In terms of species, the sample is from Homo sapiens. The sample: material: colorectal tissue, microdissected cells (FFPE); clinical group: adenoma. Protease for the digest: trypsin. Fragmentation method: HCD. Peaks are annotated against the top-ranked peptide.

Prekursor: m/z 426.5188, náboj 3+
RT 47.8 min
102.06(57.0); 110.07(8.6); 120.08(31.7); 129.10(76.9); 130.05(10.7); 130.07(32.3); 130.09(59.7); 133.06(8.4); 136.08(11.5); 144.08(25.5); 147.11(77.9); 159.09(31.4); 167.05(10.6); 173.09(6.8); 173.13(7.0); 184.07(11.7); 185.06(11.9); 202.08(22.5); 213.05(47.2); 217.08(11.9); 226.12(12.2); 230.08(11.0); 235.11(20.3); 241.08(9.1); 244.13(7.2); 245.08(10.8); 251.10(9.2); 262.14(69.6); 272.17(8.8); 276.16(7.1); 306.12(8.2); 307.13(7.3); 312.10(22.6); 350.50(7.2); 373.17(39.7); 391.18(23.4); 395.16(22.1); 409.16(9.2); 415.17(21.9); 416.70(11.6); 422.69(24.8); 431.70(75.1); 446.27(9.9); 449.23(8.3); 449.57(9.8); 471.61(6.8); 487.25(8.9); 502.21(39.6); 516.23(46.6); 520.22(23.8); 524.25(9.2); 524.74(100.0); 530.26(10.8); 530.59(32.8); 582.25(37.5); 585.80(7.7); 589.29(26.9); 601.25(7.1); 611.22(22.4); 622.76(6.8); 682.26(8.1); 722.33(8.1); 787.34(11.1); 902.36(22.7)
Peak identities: 147.11 = y1 +K | 262.14 = y2 +N(+0.98) | 391.18 = y3 +E | 520.22 = y4 +E | 431.70 = y7²⁺ +RDA | 524.74 = y8²⁺ +W | 582.25 = y9²⁺ +D | 230.08 = b2 +ND | 129.10 = y1-H2O | 130.09 = y1-NH3 | 244.13 = y2-H2O | 373.17 = y3-H2O | 502.21 = y4-H2O | 422.69 = y7-H2O²⁺ | 516.23 = y8-NH3²⁺ | 213.05 = b2-NH3 | 202.08 = a2 | 217.08 = int. EN(+0.98)-CO | 245.08 = int. EN(+0.98) | 102.06 = Imm-E | 159.09 = Imm-W
Putative peptide: NDWRDAEEN(+0.98)K
Conf.: 0.99
Other possibilities: nothing close
Matched intensity: 61% | Bonds covered: 7 of 9 | Protein's organism: Homo sapiens | Observed mass: 1276.535 Da | Order taken from the database: R4-A6